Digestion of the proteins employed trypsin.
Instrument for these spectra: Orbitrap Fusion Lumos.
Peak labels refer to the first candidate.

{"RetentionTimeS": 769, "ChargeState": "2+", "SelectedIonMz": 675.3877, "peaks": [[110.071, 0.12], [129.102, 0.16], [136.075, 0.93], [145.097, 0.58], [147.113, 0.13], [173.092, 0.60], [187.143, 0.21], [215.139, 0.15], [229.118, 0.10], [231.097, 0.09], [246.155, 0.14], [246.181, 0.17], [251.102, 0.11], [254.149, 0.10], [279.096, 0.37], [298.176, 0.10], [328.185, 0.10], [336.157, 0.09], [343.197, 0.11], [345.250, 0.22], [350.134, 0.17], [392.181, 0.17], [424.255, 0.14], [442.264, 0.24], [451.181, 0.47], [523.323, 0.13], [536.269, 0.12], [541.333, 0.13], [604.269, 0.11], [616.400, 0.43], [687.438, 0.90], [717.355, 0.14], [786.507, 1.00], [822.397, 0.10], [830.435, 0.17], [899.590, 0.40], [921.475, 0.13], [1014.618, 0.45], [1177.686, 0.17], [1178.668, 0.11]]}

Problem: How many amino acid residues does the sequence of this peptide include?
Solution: Length: 13 residues.

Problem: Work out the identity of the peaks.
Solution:
147.113: y1
246.181: y2
345.250: y3
616.400: y6
687.438: y7
786.507: y8
899.590: y9
1014.618: y10
1177.686: y11
173.092: b2
336.157: b3
451.181: b4
129.102: y1-18
145.097: a2
187.143: int TI-28
215.139: int TI
229.118: int DI
251.102: int YD-28
279.096: int YD
328.185: int DIV
343.197: int AGTI
350.134: int AYD
392.181: int YDI
136.075: immonium Y

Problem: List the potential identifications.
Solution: TAYDIVAGTIVVK
Match confidence: very high, 99%

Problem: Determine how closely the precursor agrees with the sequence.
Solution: The expected m/z is 675.3874, making the error +0.5 ppm.

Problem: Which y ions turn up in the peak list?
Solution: y1, y2, y3, y6, y7, y8, y9, y10 and y11.

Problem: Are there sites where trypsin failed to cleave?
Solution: Count: 0.